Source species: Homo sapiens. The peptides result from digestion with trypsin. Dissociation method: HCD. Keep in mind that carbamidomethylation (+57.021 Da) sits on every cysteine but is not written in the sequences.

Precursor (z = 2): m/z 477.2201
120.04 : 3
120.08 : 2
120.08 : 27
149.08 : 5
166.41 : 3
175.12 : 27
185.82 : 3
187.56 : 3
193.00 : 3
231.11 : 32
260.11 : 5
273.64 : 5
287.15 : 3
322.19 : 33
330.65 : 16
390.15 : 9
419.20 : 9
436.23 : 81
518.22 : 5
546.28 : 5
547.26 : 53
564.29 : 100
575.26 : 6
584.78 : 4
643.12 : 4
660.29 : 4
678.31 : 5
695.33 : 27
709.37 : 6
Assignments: 175.12 -> y1+ +R, 322.19 -> y2+ +F, 436.23 -> y3+ +N, 564.29 -> y4+ +Q, 695.33 -> y5+ +M, 390.15 -> b3+ +(-17.03)-QFM, 419.20 -> y3-NH3+, 547.26 -> y4-NH3+, 678.31 -> y5-NH3+, 231.11 -> a2+, 260.11 -> internal MQ, 120.08 -> Imm-F
Likeliest peptide: (-17.03)-QFMQNFR
Estimated confidence: very strong, 99%
PTMs: cyclisation to pyroglutamate on the N-terminus | Chemical formula: C43H60N12O11S | Calculated monoisotopic mass: 952.4225 Da | Matched intensity: 84% | Backbone bonds with an ion: 5 of 6 | Precursor neutral mass: 952.426 Da | Stretches of unproven order: Q1-F2